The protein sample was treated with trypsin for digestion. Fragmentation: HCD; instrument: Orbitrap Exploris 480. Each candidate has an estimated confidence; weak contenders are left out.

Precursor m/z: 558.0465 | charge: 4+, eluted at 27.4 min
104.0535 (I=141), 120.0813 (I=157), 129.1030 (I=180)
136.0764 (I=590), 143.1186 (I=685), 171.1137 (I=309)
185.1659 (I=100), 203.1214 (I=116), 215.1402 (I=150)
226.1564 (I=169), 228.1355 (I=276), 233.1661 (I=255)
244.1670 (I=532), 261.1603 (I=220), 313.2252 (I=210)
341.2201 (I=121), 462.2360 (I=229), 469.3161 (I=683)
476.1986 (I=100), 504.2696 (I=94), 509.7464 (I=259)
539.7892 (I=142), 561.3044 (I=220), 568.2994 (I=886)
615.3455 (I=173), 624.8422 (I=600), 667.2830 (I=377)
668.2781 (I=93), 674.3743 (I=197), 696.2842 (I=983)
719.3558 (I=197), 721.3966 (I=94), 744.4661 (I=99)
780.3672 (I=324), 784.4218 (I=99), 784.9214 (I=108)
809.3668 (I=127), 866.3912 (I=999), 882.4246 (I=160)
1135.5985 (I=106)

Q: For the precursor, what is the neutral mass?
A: The neutral mass is 2228.157 Da, from (m/z − 1.00728) × 4.

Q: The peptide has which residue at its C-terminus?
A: K = lysine.

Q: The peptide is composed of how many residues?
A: Residue count: 22.

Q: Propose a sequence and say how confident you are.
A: IFMGGGVGYVIGAGTQHDPKPK (firm)

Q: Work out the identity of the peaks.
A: {"568.2994": "y11²⁺", "143.1186": "internal-IG-CO", "469.3161": "y4", "624.8422": "y12²⁺", "136.0764": "Y immonium", "244.1670": "y2", "171.1137": "internal-IG", "233.1661": "a2", "261.1603": "b2", "674.3743": "y13²⁺", "719.3558": "b8", "129.1030": "y1-H2O", "226.1564": "y2-H2O", "882.4246": "b9", "120.0813": "F immonium", "539.7892": "y10²⁺", "104.0535": "M immonium", "341.2201": "internal-VIGA", "784.9214": "y15²⁺ M+1", "1135.5985": "y11", "784.4218": "y15²⁺", "721.3966": "y6", "504.2696": "y9²⁺"}

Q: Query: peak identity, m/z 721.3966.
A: m/z 721.3966 is y6: the last 6 residues (HDPKPK), charge 1+.

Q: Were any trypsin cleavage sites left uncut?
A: No site was missed.